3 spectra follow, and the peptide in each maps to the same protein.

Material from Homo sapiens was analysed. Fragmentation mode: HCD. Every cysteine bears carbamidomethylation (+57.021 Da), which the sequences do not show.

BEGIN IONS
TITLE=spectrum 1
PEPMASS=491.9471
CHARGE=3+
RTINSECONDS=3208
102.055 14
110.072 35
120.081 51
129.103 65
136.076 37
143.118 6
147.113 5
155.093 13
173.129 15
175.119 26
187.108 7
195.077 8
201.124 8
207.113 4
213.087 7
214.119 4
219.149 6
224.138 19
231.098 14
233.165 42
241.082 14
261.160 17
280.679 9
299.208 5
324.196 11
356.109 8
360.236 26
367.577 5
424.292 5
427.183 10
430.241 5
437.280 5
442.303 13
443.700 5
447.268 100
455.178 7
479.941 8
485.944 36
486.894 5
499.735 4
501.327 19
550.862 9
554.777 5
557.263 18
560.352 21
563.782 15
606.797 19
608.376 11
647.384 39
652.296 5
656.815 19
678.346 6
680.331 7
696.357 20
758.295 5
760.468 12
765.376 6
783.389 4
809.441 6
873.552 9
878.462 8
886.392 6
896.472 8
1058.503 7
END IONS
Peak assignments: 175.119 (y1); 360.236 (y3); 447.268 (y4); 224.138 (y4++); 560.352 (y5); 280.679 (y5++); 647.384 (y6); 324.196 (y6++); 760.468 (y7); 873.552 (y8); 437.280 (y8++); 501.327 (y9++); 550.862 (y10++); 367.577 (y10+++); 608.376 (y11++); 430.241 (y4-NH3); 241.082 (b2-H2O); 356.109 (b3-H2O); 455.178 (b4-H2O); 696.357 (b6-H2O); 809.441 (b7-H2O); 896.472 (b8-H2O); 102.055 (a1); 231.098 (a2); 485.944 (p-H2O+++); 173.129 (int. LS-CO); 201.124 (int. LS); 442.303 (int. KLLS)
Interpretation: EEDVKLLSISGKR (very strong)

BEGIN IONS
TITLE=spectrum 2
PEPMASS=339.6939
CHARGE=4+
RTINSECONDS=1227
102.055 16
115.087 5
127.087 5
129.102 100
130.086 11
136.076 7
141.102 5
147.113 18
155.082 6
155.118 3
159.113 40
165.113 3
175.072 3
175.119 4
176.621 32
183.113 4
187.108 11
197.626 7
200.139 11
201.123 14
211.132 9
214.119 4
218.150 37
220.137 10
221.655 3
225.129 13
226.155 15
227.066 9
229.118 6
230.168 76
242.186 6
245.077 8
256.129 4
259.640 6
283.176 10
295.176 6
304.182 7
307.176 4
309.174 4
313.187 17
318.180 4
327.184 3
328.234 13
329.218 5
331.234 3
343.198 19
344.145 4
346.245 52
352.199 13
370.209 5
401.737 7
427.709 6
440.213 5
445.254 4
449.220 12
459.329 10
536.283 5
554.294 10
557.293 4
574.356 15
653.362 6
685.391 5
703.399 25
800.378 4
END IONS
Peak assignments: 147.113 (y1); 218.150 (y2); 346.245 (y3); 459.329 (y4); 230.168 (y4++); 574.356 (y5); 703.399 (y6); 352.199 (y6++); 401.737 (y7++); 445.254 (y8++); 226.155 (b2); 283.176 (b3); 554.294 (b6); 653.362 (b7); 327.184 (b7++); 449.220 (b9++); 129.102 (y1-H2O); 130.086 (y1-NH3); 200.139 (y2-H2O); 201.123 (y2-NH3); 328.234 (y3-H2O); 329.218 (y3-NH3); 165.113 (y3-NH3++); 221.655 (y4-NH3++); 685.391 (y6-H2O); 343.198 (y6-H2O++); 557.293 (y11-NH3++); 225.129 (b5-H2O++); 536.283 (b6-H2O); 318.180 (b7-H2O++); 440.213 (b9-H2O++); 127.087 (int. GP-CO); 155.082 (int. GP); 159.113 (int. SV-CO); 175.072 (int. SS); 187.108 (int. SV); 227.066 (int. ED-H2O); 229.118 (int. VE); 242.186 (int. IK); 245.077 (int. ED); 344.145 (int. VED); 370.209 (int. KGPS); 102.055 (Imm-E)
Interpretation: PKGPSSVEDIKAK (very strong)

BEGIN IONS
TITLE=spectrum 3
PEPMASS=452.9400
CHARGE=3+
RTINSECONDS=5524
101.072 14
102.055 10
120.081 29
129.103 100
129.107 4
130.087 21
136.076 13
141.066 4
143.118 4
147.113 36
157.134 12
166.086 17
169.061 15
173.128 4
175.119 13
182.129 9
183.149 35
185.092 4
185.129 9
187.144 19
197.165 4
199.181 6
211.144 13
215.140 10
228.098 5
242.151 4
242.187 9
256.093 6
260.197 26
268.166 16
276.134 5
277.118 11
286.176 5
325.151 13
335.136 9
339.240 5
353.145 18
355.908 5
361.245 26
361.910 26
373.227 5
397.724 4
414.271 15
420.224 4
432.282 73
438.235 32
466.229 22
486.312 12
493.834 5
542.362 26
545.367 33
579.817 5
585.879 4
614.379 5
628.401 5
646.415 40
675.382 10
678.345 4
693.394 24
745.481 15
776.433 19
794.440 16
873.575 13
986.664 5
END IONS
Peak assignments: 147.113 (y1); 260.197 (y2); 361.245 (y3); 432.282 (y4); 545.367 (y5); 646.415 (y6); 745.481 (y7); 873.575 (y8); 986.664 (y9); 493.834 (y9++); 542.362 (y10++); 361.910 (y10+++); 585.879 (y11++); 129.103 (y1-H2O); 130.087 (y1-NH3); 242.187 (y2-H2O); 414.271 (y4-H2O); 628.401 (y6-H2O); 169.061 (b2-H2O); 256.093 (b3-H2O); 353.145 (b4-H2O); 466.229 (b5-H2O); 693.394 (b7-H2O); 794.440 (b8-H2O); 397.724 (b8-H2O++); 102.055 (a1); 157.134 (int. LA-CO); 183.149 (int. PI-CO); 185.092 (int. SP); 185.129 (int. LA); 187.144 (int. TL-CO); 211.144 (int. PI); 215.140 (int. TL); 268.166 (int. TLA-H2O); 286.176 (int. TLA); 339.240 (int. PIK)
Interpretation: EGSPIKVTLATLK (very strong)

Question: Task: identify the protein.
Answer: Nucleophosmin (NPM1, P06748).

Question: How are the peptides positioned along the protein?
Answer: EGSPIKVTLATLK (68-80), EEDVKLLSISGKR (130-142), PKGPSSVEDIKAK (238-250).

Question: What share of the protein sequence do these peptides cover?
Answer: 39 out of 294 residues (13%).